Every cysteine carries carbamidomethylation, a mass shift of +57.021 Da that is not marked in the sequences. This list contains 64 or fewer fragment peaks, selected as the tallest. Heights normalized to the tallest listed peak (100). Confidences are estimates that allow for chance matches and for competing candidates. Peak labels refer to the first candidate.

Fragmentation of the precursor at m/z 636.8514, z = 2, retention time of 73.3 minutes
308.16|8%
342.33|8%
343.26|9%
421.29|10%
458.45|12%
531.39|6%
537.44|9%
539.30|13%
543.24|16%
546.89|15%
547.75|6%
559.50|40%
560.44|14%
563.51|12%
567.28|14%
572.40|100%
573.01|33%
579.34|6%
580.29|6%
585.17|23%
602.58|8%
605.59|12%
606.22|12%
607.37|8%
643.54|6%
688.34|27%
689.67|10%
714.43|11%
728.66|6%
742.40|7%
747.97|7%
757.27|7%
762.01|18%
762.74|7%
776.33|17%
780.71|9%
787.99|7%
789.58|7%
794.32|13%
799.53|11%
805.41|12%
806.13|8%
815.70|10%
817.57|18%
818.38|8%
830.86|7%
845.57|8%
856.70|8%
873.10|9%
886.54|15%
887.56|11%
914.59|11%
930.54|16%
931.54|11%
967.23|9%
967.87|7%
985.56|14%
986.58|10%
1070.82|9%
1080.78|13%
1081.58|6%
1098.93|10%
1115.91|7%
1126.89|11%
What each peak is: 458.45 is y4; 559.50 is y5 +T; 688.34 is y6 +E; 817.57 is y7 +E; 930.54 is y8 +L; 572.40 is y10++ +GR; 343.26 is b3 +EGR; 585.17 is b5 +LE; 714.43 is b6 +E; 914.59 is b8 +TV; 985.56 is b9 +A; 342.33 is y3-NH3; 799.53 is y7-H2O; 567.28 is b5-H2O; 560.44 is y5 isotope; 818.38 is y7 isotope; 931.54 is y8 isotope; 986.58 is b9 isotope
Likeliest peptide: EGRLEETVALR (confident)
Modified residues: none; Explained intensity: 43%; Bond coverage: 8 of 10; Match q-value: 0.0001; Source protein: Protein phosphatase 3 catalytic subunit alpha (PPP3CA, P48452); Position in protein: 53-63; Order not fixed by the main ion series: G2-R3, L10-R11

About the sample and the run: The sample is from Bos taurus. Sample conditions: material: brain cortex; health: healthy; treatment: adult (7-12 years). Digest: trypsin. The instrument was LTQ Orbitrap, and the fragmentation method was CID. The fragment scans are low resolution (about ±0.5 m/z).